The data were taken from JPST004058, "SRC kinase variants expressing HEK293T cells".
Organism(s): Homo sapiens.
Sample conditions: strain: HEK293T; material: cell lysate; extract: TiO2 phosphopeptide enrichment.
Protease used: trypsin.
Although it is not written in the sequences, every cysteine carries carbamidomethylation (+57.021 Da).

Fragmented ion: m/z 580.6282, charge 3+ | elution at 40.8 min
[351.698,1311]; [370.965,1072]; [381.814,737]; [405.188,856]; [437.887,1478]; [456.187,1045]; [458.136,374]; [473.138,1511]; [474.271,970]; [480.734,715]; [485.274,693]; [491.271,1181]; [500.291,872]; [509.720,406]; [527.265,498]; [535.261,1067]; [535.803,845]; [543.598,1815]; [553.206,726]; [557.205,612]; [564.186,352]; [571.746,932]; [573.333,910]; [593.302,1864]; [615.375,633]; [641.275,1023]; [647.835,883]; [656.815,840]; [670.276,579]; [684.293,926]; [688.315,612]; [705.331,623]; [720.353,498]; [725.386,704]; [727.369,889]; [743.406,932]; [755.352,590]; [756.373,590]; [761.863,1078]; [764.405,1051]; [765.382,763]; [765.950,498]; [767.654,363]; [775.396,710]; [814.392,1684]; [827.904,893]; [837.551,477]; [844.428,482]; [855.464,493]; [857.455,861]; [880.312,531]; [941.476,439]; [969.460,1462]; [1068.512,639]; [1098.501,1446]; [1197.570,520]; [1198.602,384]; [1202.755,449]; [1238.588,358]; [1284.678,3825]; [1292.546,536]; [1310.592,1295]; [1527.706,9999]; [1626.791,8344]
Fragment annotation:
456.187: b3+
535.803: y9++
593.302: y10++
670.276: b5+
688.315: y6+
755.352: y12-H2O++
761.863: b12++
844.428: y7+
1284.678: y11+
1527.706: y12+
1626.791: y13+
Call: LVY(ph)VDLLREEPDAK (almost certain, 99%)
Calculated monoisotopic mass: 1738.8543 Da
Mass error: +4.9 ppm
Explained intensity: 40%
Organism: Homo sapiens
Precursor neutral mass: 1738.863 Da
Residues the ladder does not order: E9-D12, A13-K14